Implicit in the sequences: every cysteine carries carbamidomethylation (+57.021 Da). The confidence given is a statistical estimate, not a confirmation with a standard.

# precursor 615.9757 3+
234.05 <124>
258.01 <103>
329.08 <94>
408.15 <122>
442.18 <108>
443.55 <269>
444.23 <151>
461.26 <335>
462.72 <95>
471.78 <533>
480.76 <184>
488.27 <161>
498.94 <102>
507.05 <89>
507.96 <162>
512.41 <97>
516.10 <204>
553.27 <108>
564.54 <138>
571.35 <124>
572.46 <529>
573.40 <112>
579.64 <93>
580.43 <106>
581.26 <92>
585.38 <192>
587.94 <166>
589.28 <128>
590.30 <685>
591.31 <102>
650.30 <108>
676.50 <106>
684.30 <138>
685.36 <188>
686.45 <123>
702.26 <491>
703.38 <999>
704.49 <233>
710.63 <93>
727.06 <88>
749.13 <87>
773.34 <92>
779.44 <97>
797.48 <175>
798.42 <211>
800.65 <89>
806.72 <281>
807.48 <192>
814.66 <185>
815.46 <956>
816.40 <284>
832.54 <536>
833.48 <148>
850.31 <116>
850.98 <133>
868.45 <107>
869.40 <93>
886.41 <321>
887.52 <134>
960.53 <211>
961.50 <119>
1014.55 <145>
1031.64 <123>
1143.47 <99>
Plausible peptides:
#1 TDQEDLLAQELENLSK - very high, 99%
Elemental formula: C77H128N20O32
Calculated mass: 1844.9004 Da
Precursor error: +2.7 ppm
Cleavages seen: 10 of 15
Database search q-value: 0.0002
Peak labels: 234.05 = y2 | 461.26 = y4 | 471.78 = y8-H2O++ | 480.76 = y8++ | 572.46 = b10++ | 589.28 = b5 | 590.30 = y5 | 591.31 = y5 13C | 684.30 = b6-H2O or b12-H2O++ | 685.36 = y6-H2O or b6-NH3 | 702.26 = b6 | 703.38 = y6 | 704.49 = y6 13C | 815.46 = y14++ or b7 | 832.54 = y7 | 833.48 = y7 13C | 850.31 = b15++ | 868.45 = b8-H2O | 886.41 = b8 | 887.52 = b8 13C | 960.53 = y8 | 961.50 = y8 13C | 1014.55 = b9 or y9-NH3 | 1031.64 = y9 | 1143.47 = b10

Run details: The study's record names Mus musculus and Rattus norvegicus. Experimental condition: material: brain membrane fraction; treatment: affinity purification with anti-GBRG2; method: Orbitrap Elite, CID top10. For digestion, trypsin was used. MS2 resolution: low (0.5 m/z tolerance).